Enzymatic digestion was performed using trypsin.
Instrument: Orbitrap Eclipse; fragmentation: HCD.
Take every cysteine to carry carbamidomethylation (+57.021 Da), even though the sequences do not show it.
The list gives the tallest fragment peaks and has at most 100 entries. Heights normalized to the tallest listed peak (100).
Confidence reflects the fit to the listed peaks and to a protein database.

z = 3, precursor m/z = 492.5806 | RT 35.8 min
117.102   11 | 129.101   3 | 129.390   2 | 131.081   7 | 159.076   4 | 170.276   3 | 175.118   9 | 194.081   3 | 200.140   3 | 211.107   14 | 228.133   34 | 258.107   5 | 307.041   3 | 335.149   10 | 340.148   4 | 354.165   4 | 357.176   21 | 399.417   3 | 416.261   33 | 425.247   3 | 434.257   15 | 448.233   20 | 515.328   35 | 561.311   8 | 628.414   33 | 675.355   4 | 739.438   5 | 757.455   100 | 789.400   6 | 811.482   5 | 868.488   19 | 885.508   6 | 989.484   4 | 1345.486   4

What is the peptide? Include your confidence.
SAVETQANNLICR [confident, 99%]

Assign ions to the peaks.
448.233 -> y3 | 335.149 -> y2 | 175.118 -> y1 | 561.311 -> y4 | 131.081 -> a2 | 789.400 -> y6 | 675.355 -> y5 | 159.076 -> b2
Likely also present: VQEIVGALR (2+, m/z 492.80): 228.133 -> b2 | 357.176 -> b3 | 416.261 -> y4 | 515.328 -> y5 | 628.414 -> y6 | 757.455 -> y7 | 885.508 -> y8